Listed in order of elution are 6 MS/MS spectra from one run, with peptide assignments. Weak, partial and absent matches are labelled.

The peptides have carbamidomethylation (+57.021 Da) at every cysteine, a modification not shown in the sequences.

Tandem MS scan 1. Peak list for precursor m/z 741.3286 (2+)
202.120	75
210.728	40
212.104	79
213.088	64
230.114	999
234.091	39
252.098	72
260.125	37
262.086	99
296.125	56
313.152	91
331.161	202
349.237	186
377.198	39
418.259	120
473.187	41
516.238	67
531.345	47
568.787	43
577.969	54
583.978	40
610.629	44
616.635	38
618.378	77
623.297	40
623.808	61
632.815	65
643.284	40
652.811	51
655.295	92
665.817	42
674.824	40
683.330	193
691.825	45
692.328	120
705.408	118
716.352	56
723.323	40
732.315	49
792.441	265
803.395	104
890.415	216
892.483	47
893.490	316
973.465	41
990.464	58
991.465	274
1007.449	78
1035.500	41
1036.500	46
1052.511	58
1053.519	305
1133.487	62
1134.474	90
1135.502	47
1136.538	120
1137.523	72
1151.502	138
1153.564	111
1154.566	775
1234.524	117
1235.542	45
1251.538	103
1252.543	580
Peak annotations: 349.24 is y3 +PTK(+4.03) | 516.24 is y4 +S(+79.97) | 716.35 is y6 +SL | 890.42 is y8 +SS | 991.47 is y9 +T | 1151.50 is y10 +C | 1252.54 is y11 +T | 230.11 is b2 +TQ | 331.16 is b3 +T | 418.26 is y4-H3PO4 | 531.35 is y5-H3PO4 | 618.38 is y6-H3PO4 | 705.41 is y7-H3PO4 | 792.44 is y8-H3PO4 | 893.49 is y9-H3PO4 | 973.47 is y9-H2O | 1053.52 is y10-H3PO4 | 1133.49 is y10-H2O | 1134.47 is y10-NH3 | 1154.57 is y11-H3PO4 | 1234.52 is y11-H2O | 212.10 is b2-H2O | 213.09 is b2-NH3 | 313.15 is b3-H2O | 473.19 is b4-H2O | 202.12 is a2 | 732.32 is precursor-H2O²⁺ | 234.09 is int. TC-CO | 262.09 is int. TC
Putative IDs:
- TQTCTSSSLS(+79.97)PTK(+4.03) [0.98]

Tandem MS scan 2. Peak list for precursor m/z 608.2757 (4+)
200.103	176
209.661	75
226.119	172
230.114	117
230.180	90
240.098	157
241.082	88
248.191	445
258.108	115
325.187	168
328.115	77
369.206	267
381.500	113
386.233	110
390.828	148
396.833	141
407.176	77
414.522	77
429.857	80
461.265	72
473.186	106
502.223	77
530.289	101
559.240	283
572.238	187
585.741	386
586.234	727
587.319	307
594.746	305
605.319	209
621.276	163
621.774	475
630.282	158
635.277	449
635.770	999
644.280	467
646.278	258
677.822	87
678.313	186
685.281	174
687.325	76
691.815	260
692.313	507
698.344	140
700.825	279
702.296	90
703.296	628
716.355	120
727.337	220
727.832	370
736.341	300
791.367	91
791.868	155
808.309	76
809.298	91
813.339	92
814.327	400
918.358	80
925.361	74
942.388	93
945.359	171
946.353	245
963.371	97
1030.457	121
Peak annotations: 248.19 is y2 +PK(+4.03) | 502.22 is y4 +SS(+79.97) | 559.24 is y5 +G | 646.28 is y6 +S | 703.30 is y7 +G | 1030.46 is y10 +AQQ | 258.11 is b2 +QE | 963.37 is b8 | 594.75 is b10²⁺ +PQ | 396.83 is b10³⁺ | 644.28 is b11²⁺ +V | 429.86 is b11³⁺ | 700.83 is b12²⁺ +L | 736.34 is b13²⁺ +A | 230.18 is y2-H2O | 461.27 is y5-H3PO4 | 605.32 is y7-H3PO4 | 685.28 is y7-H2O | 813.34 is y8-H2O | 814.33 is y8-NH3 | 407.18 is y8-H2O²⁺ | 942.39 is y9-NH3 | 240.10 is b2-H2O | 241.08 is b2-NH3 | 328.12 is b3-NH3 | 808.31 is b7-H2O | 809.30 is b7-NH3 | 945.36 is b8-H2O | 946.35 is b8-NH3 | 473.19 is b8-H2O²⁺ | 585.74 is b10-H2O²⁺ | 586.23 is b10-NH3²⁺ | 635.28 is b11-H2O²⁺ | 635.77 is b11-NH3²⁺ | 691.82 is b12-H2O²⁺ | 692.31 is b12-NH3²⁺ | 727.34 is b13-H2O²⁺ | 727.83 is b13-NH3²⁺ | 791.37 is b14-H2O²⁺ | 791.87 is b14-NH3²⁺ | 230.11 is a2 | 200.10 is int. AQ | 226.12 is int. PQ | 325.19 is int. PQV
Putative IDs:
- QESCSPHHPQVLAQQGSGSS(+79.97)PK(+4.03) [0.85]
- QESCSPHHPQVLAQQGSGS(+79.97)SPK(+4.03) [0.10]

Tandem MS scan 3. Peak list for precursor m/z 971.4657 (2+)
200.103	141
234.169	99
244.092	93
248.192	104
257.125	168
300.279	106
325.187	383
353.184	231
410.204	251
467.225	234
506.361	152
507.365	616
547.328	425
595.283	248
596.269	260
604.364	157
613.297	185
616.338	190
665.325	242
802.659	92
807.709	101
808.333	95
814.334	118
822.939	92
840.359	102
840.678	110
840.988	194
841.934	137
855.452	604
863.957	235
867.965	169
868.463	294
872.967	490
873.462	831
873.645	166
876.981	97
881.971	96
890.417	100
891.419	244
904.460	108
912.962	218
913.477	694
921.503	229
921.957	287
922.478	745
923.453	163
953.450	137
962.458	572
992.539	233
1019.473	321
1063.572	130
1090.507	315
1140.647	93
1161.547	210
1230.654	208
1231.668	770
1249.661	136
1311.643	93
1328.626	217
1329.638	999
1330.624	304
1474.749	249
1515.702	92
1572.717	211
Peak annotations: 248.19 is y2 +PK(+4.03) | 507.37 is y4 +PR(+6.02) | 891.42 is y7 +GCS(+79.97) | 962.46 is y8 +A | 1019.47 is y9 +G | 1090.51 is y10 +A | 1161.55 is y11 +A | 1329.64 is y13 +PA | 665.33 is y13²⁺ | 1515.70 is y15 +GE | 1572.72 is y16 +G | 200.10 is b2 +QA | 257.13 is b3 +G | 613.30 is b7 | 923.45 is b11 | 921.50 is y9-H3PO4 | 992.54 is y10-H3PO4 | 1063.57 is y11-H3PO4 | 1231.67 is y13-H3PO4 | 1311.64 is y13-H2O | 616.34 is y13-H3PO4²⁺ | 1474.75 is y16-H3PO4 | 822.94 is y18-H3PO4²⁺ | 353.18 is b4-NH3 | 410.20 is b5-NH3 | 467.23 is b6-NH3 | 595.28 is b7-H2O | 596.27 is b7-NH3 | 922.48 is precursor-H3PO4²⁺ | 244.09 is int. GGE
Putative IDs:
- QAGIGGEPAAAGAGCS(+79.97)PR(+6.02)PK(+4.03) [0.99]

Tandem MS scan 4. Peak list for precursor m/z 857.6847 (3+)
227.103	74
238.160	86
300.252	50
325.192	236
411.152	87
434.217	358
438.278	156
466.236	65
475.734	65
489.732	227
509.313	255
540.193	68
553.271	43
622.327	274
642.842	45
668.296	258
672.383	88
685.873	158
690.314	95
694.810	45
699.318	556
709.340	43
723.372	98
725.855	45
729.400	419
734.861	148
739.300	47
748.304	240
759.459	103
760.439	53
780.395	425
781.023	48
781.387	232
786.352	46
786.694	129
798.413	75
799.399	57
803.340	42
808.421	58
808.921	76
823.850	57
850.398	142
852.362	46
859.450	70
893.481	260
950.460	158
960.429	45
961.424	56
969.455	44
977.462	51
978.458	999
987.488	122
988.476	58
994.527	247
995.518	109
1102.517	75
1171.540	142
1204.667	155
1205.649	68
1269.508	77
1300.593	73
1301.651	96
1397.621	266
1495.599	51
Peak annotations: 238.16 is y2 +GR(+6.02) | 325.19 is y3 +S | 438.28 is y4 +L | 509.31 is y5 +A | 672.38 is y6 +Y | 729.40 is y7 +G | 987.49 is y9 +EE | 1102.52 is y10 +D | 1269.51 is y11 +S(+79.97) | 1495.60 is y13 +PE | 748.30 is y13²⁺ | 466.24 is b4 | 553.27 is b5 +S | 668.30 is b6 +D | 781.39 is b7 +L | 969.46 is y9-H2O | 1171.54 is y11-H3PO4 | 1300.59 is y12-H3PO4 | 1397.62 is y13-H3PO4 | 699.32 is y13-H3PO4²⁺ | 739.30 is y13-H2O²⁺ | 803.34 is y14-H2O²⁺ | 850.40 is b8-H3PO4 | 978.46 is b9-H3PO4 | 489.73 is b9-H3PO4²⁺ | 227.10 is int. PE
Putative IDs:
- SR(+6.02)SESDLS(+79.97)QPES(+79.97)DEEGYALSGR(+6.02) [0.99]

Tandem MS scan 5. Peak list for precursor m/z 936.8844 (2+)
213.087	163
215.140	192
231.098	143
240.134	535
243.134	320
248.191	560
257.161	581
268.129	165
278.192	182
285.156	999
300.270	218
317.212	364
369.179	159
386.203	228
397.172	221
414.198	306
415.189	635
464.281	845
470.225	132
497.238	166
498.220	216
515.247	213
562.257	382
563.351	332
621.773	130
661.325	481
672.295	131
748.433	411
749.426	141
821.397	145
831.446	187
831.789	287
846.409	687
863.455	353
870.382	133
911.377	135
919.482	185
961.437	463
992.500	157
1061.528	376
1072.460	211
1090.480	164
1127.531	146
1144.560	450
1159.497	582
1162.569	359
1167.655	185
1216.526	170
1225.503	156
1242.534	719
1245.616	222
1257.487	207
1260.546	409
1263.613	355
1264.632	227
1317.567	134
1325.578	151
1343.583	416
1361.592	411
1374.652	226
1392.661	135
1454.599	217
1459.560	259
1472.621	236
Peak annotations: 248.19 is y2 +PK(+4.03) | 415.19 is y3 +S(+79.97) | 562.26 is y4 +F | 661.33 is y5 +V | 846.41 is y7 +GQ | 961.44 is y8 +D | 1090.48 is y9 +E | 1257.49 is y10 +S(+79.97) | 1459.56 is y12 +TT | 285.16 is b3 +GNI | 414.20 is b4 +E | 515.25 is b5 +T | 317.21 is y3-H3PO4 | 464.28 is y4-H3PO4 | 563.35 is y5-H3PO4 | 748.43 is y7-H3PO4 | 863.46 is y8-H3PO4 | 992.50 is y9-H3PO4 | 1072.46 is y9-H2O | 1159.50 is y10-H3PO4 | 1260.55 is y11-H3PO4 | 1361.59 is y12-H3PO4 | 268.13 is b3-NH3 | 397.17 is b4-NH3 | 497.24 is b5-H2O | 498.22 is b5-NH3 | 257.16 is a3 | 386.20 is a4 | 213.09 is int. ET-H2O | 215.14 is int. IE-CO | 231.10 is int. ET | 243.13 is int. IE
Putative IDs:
- GNIETTS(+79.97)EDGQVFS(+79.97)PK(+4.03) [0.95]

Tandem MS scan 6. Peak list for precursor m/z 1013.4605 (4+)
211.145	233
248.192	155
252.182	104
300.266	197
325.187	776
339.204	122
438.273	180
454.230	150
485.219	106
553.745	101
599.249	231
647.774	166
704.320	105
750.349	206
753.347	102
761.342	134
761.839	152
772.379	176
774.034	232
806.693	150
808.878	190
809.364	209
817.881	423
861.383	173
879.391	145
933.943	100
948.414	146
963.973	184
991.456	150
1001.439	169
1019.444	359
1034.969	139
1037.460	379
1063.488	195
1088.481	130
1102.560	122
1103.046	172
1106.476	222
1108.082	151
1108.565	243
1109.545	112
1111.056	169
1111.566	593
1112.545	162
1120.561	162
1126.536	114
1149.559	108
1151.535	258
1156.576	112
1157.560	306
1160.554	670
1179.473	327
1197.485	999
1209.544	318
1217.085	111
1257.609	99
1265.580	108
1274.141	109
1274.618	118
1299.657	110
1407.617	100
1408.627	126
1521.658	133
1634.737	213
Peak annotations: 750.35 is b7 | 879.39 is b8 +E | 1037.46 is b10 +SA | 1197.49 is b11 +C | 599.25 is b11²⁺ | 647.77 is b12²⁺ +P | 1407.62 is b13 +L | 704.32 is b13²⁺ | 1521.66 is b14 +N | 761.34 is b14²⁺ | 1634.74 is b15 +L | 817.88 is b15²⁺ | 948.41 is b26³⁺ | 1108.57 is y9-H3PO4 | 861.38 is b8-H2O | 1019.44 is b10-H2O | 1179.47 is b11-H2O | 808.88 is b15-H2O²⁺ | 809.36 is b15-NH3²⁺ | 1160.55 is b21-H2O²⁺ | 211.15 is int. PL | 325.19 is int. PLN | 339.20 is int. PLQ | 438.27 is int. PLNL | 485.22 is int. CPLN | 761.84 is b14²⁺ 13C | 1408.63 is b13 13C
Putative IDs:
- EGPTDHLESACPLNLPLQNNHTAADM(+15.99)YLS(+79.97)PVRS(+79.97)PK with an M+2 precursor [0.50]
- EGPTDHLESACPLNLPLQNNHTAADM(+15.99)Y(+79.97)LSPVRS(+79.97)PK with an M+2 precursor [0.05]
- EGPTDHLESACPLNLPLQNNHTAADM(+15.99)Y(+79.97)LS(+79.97)PVRSPK with an M+2 precursor [0.05]

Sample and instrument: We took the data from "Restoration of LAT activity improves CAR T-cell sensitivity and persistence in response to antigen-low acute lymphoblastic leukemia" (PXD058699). Material from Homo sapiens was analysed. Sample details: strain: Jurkat (CD22BBz CAR clone) co-incubated with NALM6; material: cells; time: 15 min co-incubation; extract: phosphopeptides (TiO2 and Fe-NTA enrichment); fraction: high pH fraction 5. Proteins were cut into peptides with trypsin. Fragmentation by HCD; spectra measured on Q Exactive HF-X.